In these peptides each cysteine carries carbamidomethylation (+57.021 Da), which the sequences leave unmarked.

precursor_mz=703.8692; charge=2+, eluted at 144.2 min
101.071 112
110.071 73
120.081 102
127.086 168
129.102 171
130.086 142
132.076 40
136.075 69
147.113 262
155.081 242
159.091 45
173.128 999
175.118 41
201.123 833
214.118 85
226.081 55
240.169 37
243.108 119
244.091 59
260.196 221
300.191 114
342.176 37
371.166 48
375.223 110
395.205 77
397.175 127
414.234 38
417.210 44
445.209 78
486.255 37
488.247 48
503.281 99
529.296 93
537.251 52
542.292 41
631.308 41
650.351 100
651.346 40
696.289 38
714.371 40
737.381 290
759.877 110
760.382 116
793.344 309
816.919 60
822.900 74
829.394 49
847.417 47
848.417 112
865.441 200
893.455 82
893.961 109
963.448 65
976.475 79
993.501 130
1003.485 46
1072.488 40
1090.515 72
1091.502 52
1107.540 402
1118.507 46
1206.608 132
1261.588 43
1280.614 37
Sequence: SLVNQQSFQDIK [very strong]
Molecular formula: C61H99N17O21
Calculated mass: 1405.7201 Da
Precursor error: +2.6 ppm
Explained intensity: 66%
Fragment ions: y1 147.113, y2 260.196, y3 375.223, y4 503.281, y5 650.351, y6 737.381, y7 865.441, y8 993.501, y9 1107.540, y10 1206.608, b2 201.123, b3 300.191, b4 414.234, b5 542.292, y1-H2O 129.102, y1-NH3 130.086, y4-NH3 486.255, y7-NH3 848.417, y8-NH3 976.475, y8-H2O++ 488.247, y9-NH3 1090.515, y11-H2O++ 651.346, a2 173.128, int. VN 214.118, int. NQ 243.108, int. QD 244.091, int. VNQ 342.176, int. NQQ 371.166, imm Q 101.071, imm F 120.081

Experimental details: The sample comes from Homo sapiens. Method development study of an online two-dimensional reverse phase/reverse phase LC-MS/MS platform with a non-contiguous fractionating and concatenating (NCFC) device, compared with conventional contiguous 2D-RP/RPLC. A 20 ug human peptide digest was separated into 10 online fractions, run in triplicate with concatenation and once without. Recorded for this sample: fraction: 03. Fragment ions were generated by HCD.